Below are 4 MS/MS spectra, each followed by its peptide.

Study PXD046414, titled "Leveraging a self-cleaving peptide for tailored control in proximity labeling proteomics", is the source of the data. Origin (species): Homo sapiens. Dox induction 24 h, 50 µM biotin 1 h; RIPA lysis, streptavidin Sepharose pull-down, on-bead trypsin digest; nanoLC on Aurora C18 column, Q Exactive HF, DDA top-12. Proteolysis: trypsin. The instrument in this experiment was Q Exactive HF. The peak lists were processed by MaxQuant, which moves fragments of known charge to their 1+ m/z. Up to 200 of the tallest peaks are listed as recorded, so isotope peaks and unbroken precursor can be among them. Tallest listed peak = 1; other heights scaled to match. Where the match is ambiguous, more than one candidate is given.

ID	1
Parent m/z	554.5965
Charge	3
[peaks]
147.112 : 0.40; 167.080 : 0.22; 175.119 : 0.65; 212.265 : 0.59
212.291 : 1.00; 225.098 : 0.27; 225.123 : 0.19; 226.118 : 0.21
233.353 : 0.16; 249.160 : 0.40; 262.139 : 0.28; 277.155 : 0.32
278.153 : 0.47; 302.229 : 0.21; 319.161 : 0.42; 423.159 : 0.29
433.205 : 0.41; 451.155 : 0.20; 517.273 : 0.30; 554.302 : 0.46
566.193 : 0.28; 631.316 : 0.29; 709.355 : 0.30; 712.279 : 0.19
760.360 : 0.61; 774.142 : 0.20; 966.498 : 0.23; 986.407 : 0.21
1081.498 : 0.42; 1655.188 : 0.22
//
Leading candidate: LQDSHDKEYINGDK 99%
Error: -1.0 ppm
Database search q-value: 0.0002
From protein: SWI/SNF-related matrix-associated actin-dependent regulator of chromatin subfamily D member 3 (SMARCD3, Q6STE5)
Residues whose order the peaks leave open: L1-H5, K7-E8, Y9-I10
Matched peaks:
y1	147.112
b2-NH3	225.123
y2	262.139
y3	319.161
y4	433.205
y6	709.355
y8	966.498
y9	1081.498

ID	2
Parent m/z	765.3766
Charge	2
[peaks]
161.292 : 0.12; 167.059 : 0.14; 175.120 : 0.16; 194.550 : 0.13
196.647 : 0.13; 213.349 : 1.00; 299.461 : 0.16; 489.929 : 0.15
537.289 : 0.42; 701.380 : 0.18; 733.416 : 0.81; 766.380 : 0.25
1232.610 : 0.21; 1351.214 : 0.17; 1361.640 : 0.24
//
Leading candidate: APEGGEGAQPVPGHAR 90%
Error: +0.3 ppm
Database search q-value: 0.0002
From protein: BCL-6 corepressor (BCOR, Q6W2J9)
Residues whose order the peaks leave open: A1-P2, G4-Q9, P10-V11, P12-A15
Matched peaks:
y1	175.120
y5	537.289
y7	733.416
y13	1232.610
y14	1361.640

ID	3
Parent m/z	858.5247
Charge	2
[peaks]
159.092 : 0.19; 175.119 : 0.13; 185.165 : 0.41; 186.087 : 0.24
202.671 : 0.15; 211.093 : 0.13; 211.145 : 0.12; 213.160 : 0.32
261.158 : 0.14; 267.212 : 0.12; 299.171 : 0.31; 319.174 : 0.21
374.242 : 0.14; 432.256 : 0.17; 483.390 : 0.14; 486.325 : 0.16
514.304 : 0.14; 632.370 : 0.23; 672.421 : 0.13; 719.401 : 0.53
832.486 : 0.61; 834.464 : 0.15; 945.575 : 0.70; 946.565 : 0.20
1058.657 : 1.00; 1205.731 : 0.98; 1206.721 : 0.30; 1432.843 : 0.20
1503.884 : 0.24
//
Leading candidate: VLANLFLLISSILGSR 99%
Error: +0.2 ppm
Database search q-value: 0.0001
From protein: Mediator of RNA polymerase II transcription subunit 24 (MED24, O75448)
Residues whose order the peaks leave open: V1-L2, N4-L5, S11-I12, G14-S15
Matched peaks:
y1	175.119
a2	185.165
internal AN	186.087
b2	213.160
internal LF	261.158
internal LAN	299.171
y3	319.174
internal LFL	374.242
y4	432.256
y6	632.370
y7	719.401
y8	832.486
y9	945.575
y10	1058.657
y11	1205.731
y13	1432.843
y14	1503.884

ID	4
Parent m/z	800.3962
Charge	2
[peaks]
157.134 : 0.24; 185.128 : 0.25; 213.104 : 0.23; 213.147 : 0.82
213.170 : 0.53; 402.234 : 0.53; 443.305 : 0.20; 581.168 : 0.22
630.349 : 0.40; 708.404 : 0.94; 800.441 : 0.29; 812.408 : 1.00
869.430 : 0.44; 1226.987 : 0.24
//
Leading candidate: LAESTASAGPPSEPASK 90%
Error: -0.6 ppm
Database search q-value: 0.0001
From protein: Zinc finger homeobox protein 3 (ZFHX3, Q15911)
Residues whose order the peaks leave open: L1-A2, E3-A8, P10-E13, P14-K17
Matched peaks:
a2	157.134
b2	185.128
y4	402.234
y8	812.408
y9	869.430